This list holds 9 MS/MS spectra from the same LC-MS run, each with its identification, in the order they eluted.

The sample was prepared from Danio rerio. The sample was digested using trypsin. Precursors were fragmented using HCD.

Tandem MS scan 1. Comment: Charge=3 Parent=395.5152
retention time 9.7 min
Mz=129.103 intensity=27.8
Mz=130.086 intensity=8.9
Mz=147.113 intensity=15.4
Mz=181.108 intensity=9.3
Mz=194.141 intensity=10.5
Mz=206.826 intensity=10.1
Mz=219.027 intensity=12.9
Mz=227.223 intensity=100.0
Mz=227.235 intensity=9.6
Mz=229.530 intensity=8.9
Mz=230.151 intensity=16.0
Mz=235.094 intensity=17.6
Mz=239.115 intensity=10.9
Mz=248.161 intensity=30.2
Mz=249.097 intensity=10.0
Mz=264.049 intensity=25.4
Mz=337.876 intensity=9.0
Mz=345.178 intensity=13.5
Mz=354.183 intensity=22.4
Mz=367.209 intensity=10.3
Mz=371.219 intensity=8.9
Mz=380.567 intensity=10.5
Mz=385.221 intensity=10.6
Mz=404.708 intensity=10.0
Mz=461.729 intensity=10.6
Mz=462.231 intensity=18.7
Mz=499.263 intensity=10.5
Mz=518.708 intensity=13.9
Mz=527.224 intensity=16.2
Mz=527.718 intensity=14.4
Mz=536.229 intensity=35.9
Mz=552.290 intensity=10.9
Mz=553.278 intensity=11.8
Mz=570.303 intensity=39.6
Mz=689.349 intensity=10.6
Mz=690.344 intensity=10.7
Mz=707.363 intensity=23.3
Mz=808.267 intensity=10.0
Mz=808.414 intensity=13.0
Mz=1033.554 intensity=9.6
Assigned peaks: 147.113 -> y1 +K | 248.161 -> y2 +T | 385.221 -> y3 +H | 499.263 -> y4 +N | 570.303 -> y5 +A | 707.363 -> y6 +H | 354.183 -> y6^2+ | 808.414 -> y7 +T | 404.708 -> y7^2+ | 461.729 -> y8^2+ +N | 536.229 -> y9^2+ +C[+45.9877] | 129.103 -> y1-H2O | 130.086 -> y1-NH3 | 230.151 -> y2-H2O | 367.209 -> y3-H2O | 552.290 -> y5-H2O | 553.278 -> y5-NH3 | 689.349 -> y6-H2O | 345.178 -> y6-H2O^2+ | 527.224 -> y9-H2O^2+ | 527.718 -> y9-NH3^2+ | 235.094 -> a2 | 239.115 -> int. TH | 264.049 -> int. C[+45.9877]N
Likeliest peptide: LC[+45.9877]NTHANHTK (confidence 90%)

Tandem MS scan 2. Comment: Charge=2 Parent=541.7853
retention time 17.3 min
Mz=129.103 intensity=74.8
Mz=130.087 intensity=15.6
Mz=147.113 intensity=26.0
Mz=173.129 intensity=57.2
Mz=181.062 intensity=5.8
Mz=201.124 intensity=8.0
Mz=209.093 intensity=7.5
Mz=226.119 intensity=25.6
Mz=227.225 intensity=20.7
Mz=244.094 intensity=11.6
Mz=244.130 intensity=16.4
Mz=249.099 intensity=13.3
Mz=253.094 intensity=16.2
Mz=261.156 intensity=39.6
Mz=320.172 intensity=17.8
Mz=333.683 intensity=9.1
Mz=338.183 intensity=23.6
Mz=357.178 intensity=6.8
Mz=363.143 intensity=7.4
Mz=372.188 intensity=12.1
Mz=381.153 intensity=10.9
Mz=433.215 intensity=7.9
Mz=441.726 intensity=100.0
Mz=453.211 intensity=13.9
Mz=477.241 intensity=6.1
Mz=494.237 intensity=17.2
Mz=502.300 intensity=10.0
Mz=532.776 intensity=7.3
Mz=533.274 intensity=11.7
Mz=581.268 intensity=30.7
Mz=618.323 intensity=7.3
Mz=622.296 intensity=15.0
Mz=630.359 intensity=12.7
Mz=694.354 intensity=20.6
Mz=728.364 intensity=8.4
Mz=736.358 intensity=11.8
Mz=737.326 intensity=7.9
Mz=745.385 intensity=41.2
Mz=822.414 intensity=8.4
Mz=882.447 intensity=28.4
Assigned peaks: 147.113 -> y1 +K | 261.156 -> y2 +N | 502.300 -> y4 +LQ | 630.359 -> y5 +Q | 745.385 -> y6 +D | 882.447 -> y7 +H | 441.726 -> y7^2+ | 201.124 -> b2 +SL | 338.183 -> b3 +H | 453.211 -> b4 +D | 581.268 -> b5 +Q | 694.354 -> b6 +L | 822.414 -> b7 +Q | 129.103 -> y1-H2O | 130.087 -> y1-NH3 | 244.130 -> y2-NH3 | 372.188 -> y3-NH3 | 728.364 -> y6-NH3 | 433.215 -> y7-NH3^2+ | 320.172 -> b3-H2O | 173.129 -> a2 | 532.776 -> parent-H2O^2+ | 533.274 -> parent-NH3^2+ | 244.094 -> int. DQ | 253.094 -> int. HD | 357.178 -> int. DQL | 381.153 -> int. HDQ | 494.237 -> int. LHDQ
Likeliest peptide: SLHDQLQNK (confidence 99%)
Calculated mass: 1081.5516 Da | Intensity explained: 83%

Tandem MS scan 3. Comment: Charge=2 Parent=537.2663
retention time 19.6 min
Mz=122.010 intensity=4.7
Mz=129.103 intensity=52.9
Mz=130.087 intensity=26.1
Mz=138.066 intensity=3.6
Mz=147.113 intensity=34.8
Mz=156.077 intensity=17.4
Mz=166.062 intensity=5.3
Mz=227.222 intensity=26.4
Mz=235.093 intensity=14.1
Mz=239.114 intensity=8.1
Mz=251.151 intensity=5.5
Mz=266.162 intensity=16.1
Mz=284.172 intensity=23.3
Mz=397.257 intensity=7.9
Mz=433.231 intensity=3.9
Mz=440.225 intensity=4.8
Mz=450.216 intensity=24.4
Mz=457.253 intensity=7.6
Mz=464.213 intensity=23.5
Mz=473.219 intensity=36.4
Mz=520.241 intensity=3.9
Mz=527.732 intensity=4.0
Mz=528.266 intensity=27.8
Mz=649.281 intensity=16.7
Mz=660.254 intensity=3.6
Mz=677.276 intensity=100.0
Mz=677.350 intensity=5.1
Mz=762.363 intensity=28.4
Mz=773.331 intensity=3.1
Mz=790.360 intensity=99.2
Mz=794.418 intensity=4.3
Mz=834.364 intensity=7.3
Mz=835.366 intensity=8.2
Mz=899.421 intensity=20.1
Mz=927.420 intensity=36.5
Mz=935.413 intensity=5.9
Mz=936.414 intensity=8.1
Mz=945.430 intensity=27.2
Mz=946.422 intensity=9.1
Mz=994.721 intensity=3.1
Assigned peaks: 147.113 -> y1 +K | 284.172 -> y2 +H | 397.257 -> y3 +I | 677.276 -> b5 | 790.360 -> b6 +I | 927.420 -> b7 +H | 464.213 -> b7^2+ | 129.103 -> y1-H2O | 130.087 -> y1-NH3 | 266.162 -> y2-H2O | 794.418 -> y6-NH3 | 660.254 -> b5-NH3 | 773.331 -> b6-NH3 | 122.010 -> a1 | 235.093 -> a2 | 649.281 -> a5 | 762.363 -> a6 | 899.421 -> a7 | 528.266 -> parent-H2O^2+ | 251.151 -> int. IH
Likeliest peptide: C[+45.9877]LREEIHK (confidence 90%)

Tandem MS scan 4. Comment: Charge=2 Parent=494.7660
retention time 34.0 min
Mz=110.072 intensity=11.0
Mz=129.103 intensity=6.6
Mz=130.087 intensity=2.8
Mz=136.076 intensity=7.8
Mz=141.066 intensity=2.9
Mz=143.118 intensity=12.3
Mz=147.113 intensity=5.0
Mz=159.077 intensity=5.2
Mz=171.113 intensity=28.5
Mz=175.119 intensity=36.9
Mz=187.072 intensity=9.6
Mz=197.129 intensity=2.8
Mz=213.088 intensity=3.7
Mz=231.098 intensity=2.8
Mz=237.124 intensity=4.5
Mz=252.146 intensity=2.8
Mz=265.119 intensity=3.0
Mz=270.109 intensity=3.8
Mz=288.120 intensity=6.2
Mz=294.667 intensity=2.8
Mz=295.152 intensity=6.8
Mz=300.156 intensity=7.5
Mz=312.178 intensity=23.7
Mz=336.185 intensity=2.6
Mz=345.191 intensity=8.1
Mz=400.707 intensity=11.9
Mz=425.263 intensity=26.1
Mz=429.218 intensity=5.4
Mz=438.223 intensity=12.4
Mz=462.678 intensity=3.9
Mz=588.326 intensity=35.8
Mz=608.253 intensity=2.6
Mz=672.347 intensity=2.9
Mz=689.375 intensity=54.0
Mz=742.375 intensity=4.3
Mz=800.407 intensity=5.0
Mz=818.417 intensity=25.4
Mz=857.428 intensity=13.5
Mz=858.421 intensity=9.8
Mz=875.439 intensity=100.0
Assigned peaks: 175.119 -> y1 +R | 312.178 -> y2 +H | 425.263 -> y3 +L | 588.326 -> y4 +Y | 294.667 -> y4^2+ | 689.375 -> y5 +T | 345.191 -> y5^2+ | 818.417 -> y6 +E | 875.439 -> y7 +G | 438.223 -> y7^2+ | 171.113 -> b2 +LG | 300.156 -> b3 +E | 295.152 -> y2-NH3 | 672.347 -> y5-NH3 | 336.185 -> y5-H2O^2+ | 800.407 -> y6-H2O | 400.707 -> y6-H2O^2+ | 857.428 -> y7-H2O | 429.218 -> y7-H2O^2+ | 143.118 -> a2 | 159.077 -> int. GE-CO | 187.072 -> int. GE | 213.088 -> int. ET-H2O | 231.098 -> int. ET | 237.124 -> int. TY-CO | 265.119 -> int. TY | 270.109 -> int. GET-H2O | 288.120 -> int. GET | 110.072 -> H immonium | 136.076 -> Y immonium
Likeliest peptide: LGETYLHR (confidence 99%)
Calculated mass: 987.5138 Da | Intensity explained: 92%

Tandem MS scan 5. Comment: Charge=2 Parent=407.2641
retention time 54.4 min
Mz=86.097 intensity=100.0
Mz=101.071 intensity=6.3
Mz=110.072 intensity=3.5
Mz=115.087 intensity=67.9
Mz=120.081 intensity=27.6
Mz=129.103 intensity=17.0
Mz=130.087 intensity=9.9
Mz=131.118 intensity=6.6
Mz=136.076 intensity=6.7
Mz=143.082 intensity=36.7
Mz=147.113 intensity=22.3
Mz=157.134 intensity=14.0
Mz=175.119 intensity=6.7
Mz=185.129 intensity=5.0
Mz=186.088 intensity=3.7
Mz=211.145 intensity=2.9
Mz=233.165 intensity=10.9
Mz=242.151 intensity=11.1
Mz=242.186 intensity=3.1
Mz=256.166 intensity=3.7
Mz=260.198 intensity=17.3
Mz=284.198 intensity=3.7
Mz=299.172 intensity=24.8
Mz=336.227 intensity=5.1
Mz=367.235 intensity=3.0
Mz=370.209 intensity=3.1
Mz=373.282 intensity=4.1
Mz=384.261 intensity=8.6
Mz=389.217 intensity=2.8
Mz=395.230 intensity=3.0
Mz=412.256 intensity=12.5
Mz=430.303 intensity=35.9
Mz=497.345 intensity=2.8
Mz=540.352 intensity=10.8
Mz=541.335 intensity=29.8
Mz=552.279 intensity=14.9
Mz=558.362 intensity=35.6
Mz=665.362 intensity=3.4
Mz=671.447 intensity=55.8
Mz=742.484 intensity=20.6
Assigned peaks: 147.113 -> y1 +K | 260.198 -> y2 +L | 373.282 -> y3 +L | 430.303 -> y4 +G | 558.362 -> y5 +Q | 671.447 -> y6 +L | 336.227 -> y6^2+ | 742.484 -> y7 +A | 143.082 -> b2 +AA | 256.166 -> b3 +L | 129.103 -> y1-H2O | 130.087 -> y1-NH3 | 242.186 -> y2-H2O | 541.335 -> y5-NH3 | 115.087 -> a2 | 157.134 -> int. AL-CO | 185.129 -> int. AL | 186.088 -> int. QG | 242.151 -> int. LQ | 284.198 -> int. GLL | 299.172 -> int. LQG | 370.209 -> int. ALQG | 412.256 -> int. LQGL | 86.097 -> L/I immonium | 101.071 -> Q immonium
Likeliest peptide: AALQGLLK (confidence 99%)
Calculated mass: 812.5120 Da | Intensity explained: 83%

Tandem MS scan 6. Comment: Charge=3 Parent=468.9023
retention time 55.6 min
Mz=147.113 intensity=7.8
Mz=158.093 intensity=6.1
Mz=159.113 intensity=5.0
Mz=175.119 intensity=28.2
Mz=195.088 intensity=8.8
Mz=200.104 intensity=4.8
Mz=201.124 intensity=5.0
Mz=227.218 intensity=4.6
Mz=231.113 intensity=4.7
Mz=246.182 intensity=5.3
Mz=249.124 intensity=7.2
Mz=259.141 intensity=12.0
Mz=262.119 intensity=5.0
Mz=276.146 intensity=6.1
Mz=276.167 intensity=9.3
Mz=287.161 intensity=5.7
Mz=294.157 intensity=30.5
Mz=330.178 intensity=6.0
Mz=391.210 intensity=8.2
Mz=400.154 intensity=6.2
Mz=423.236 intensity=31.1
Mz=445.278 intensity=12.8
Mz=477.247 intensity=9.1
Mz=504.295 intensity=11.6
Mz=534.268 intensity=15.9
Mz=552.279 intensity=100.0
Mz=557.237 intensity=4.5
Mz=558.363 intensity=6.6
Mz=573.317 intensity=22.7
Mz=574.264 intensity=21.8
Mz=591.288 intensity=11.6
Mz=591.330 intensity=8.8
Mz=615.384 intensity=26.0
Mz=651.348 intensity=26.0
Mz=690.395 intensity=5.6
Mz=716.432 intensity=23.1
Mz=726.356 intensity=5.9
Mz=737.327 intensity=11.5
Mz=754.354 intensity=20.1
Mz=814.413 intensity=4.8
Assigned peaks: 175.119 -> y1 +R | 276.167 -> y2 +T | 423.236 -> y3 +F | 552.279 -> y4 +E | 651.348 -> y5 +V | 814.413 -> y6 +Y | 330.178 -> b3 +KSN | 477.247 -> b4 +F | 591.288 -> b5 +N | 754.354 -> b6 +Y | 158.093 -> y1-NH3 | 259.141 -> y2-NH3 | 534.268 -> y4-H2O | 574.264 -> b5-NH3 | 737.327 -> b6-NH3 | 726.356 -> a6 | 231.113 -> int. FT-H2O | 249.124 -> int. FT | 262.119 -> int. NF
Likeliest peptide: KSNFNYVEFTR (confidence 99%)
Calculated mass: 1403.6834 Da | Intensity explained: 60%

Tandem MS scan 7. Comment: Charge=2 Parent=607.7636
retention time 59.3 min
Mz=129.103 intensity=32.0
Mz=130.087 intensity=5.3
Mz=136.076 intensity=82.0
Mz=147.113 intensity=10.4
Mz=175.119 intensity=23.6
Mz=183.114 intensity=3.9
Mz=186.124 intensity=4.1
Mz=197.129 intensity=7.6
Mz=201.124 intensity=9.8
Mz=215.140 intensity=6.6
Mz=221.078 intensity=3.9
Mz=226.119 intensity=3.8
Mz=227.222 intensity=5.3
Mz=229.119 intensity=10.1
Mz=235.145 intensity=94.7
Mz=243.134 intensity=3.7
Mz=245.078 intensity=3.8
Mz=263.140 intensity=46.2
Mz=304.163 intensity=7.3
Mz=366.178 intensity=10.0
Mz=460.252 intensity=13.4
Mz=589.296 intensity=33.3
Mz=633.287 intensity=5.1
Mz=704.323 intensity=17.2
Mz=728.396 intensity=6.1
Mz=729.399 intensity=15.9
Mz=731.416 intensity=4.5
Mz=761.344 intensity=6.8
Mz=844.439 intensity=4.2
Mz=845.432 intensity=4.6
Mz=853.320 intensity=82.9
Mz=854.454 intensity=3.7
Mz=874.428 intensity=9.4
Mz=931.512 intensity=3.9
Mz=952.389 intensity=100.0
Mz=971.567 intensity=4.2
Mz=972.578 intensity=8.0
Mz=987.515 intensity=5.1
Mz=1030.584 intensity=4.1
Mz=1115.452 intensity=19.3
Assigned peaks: 175.119 -> y1 +R | 304.163 -> y2 +E | 460.252 -> y4 +GV | 589.296 -> y5 +E | 704.323 -> y6 +D | 853.320 -> y7 +C[+45.9877] | 952.389 -> y8 +V | 1115.452 -> y9 +Y | 263.140 -> b2 +VY | 235.145 -> a2 | 201.124 -> int. VE-CO | 229.119 -> int. VE | 245.078 -> int. DE | 136.076 -> Y immonium
Likeliest peptide: VYVC[+45.9877]DEGVER (confidence 90%)

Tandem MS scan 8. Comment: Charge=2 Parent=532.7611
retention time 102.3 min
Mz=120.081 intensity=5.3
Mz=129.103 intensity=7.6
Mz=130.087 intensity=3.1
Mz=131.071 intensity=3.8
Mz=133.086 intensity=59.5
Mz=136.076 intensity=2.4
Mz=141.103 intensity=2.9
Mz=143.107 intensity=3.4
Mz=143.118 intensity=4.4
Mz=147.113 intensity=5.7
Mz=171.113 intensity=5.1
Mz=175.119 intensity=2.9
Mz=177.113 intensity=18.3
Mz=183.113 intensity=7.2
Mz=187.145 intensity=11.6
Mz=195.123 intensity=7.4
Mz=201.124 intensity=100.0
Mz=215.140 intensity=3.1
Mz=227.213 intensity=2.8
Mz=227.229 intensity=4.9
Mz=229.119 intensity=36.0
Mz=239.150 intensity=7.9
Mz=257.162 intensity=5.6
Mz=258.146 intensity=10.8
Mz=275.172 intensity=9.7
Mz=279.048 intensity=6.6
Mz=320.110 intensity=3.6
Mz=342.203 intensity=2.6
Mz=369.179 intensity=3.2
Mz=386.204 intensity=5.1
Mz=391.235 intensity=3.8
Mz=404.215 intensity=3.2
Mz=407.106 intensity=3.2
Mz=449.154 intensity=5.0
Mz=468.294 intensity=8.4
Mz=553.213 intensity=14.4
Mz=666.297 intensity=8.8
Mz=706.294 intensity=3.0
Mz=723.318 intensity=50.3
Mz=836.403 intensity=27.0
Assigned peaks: 147.113 -> y1 +K | 275.172 -> y2 +Q | 404.215 -> y3 +E | 553.213 -> y4 +C[+45.9877] | 666.297 -> y5 +L | 723.318 -> y6 +G | 836.403 -> y7 +L | 229.119 -> b2 +DL | 342.203 -> b3 +L | 129.103 -> y1-H2O | 130.087 -> y1-NH3 | 257.162 -> y2-H2O | 258.146 -> y2-NH3 | 386.204 -> y3-H2O | 706.294 -> y6-NH3 | 201.124 -> a2 | 143.118 -> int. LG-CO | 171.113 -> int. LG | 279.048 -> int. C[+45.9877]E | 320.110 -> int. GLC[+45.9877] | 407.106 -> int. C[+45.9877]EQ | 449.154 -> int. GLC[+45.9877]E
Likeliest peptide: DLLGLC[+45.9877]EQK (confidence 90%)

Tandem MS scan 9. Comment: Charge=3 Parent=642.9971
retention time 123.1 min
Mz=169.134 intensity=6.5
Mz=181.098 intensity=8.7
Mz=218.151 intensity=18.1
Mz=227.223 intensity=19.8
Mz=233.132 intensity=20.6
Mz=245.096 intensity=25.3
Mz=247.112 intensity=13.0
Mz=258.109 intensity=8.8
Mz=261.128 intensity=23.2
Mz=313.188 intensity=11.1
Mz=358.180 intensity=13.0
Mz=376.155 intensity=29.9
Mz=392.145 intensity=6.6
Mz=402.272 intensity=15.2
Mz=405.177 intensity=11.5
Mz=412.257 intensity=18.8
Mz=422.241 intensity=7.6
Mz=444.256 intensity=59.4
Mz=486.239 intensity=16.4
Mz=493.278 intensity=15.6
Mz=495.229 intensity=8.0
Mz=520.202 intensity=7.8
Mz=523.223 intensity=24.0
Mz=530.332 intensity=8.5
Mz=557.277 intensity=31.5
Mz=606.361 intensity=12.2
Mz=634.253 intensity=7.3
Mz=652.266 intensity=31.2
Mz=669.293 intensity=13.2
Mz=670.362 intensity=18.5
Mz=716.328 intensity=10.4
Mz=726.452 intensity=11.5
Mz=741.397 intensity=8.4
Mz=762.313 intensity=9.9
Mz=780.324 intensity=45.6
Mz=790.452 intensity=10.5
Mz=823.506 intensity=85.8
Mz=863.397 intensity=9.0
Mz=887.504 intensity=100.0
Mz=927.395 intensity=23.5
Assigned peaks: 218.151 -> y2 +AK | 402.272 -> y4 +AI | 530.332 -> y5 +Q | 790.452 -> y7 +M(ox)L | 887.504 -> y8 +P | 444.256 -> y8^2+ | 261.128 -> b2 +M(ox)L | 376.155 -> b3 +D | 523.223 -> b4 +F | 652.266 -> b5 +E | 780.324 -> b6 +Q | 927.395 -> b7 +F | 726.452 -> y7-CH4SO | 823.506 -> y8-CH4SO | 412.257 -> y8-CH4SO^2+ | 634.253 -> b5-H2O | 716.328 -> b6-CH4SO | 762.313 -> b6-H2O | 863.397 -> b7-CH4SO | 233.132 -> a2 | 495.229 -> a4 | 245.096 -> int. PM(ox) | 258.109 -> int. EQ | 313.188 -> int. LQA | 358.180 -> int. LPM(ox) | 392.145 -> int. DFE | 405.177 -> int. FEQ | 486.239 -> int. PM(ox)LQ | 520.202 -> int. DFEQ | 557.277 -> int. PM(ox)LQA | 670.362 -> int. PM(ox)LQAI
Likeliest peptide: M(ox)LDFEQFLPM(ox)LQAIAK (confidence 99%)
Calculated mass: 1925.9631 Da | Intensity explained: 87%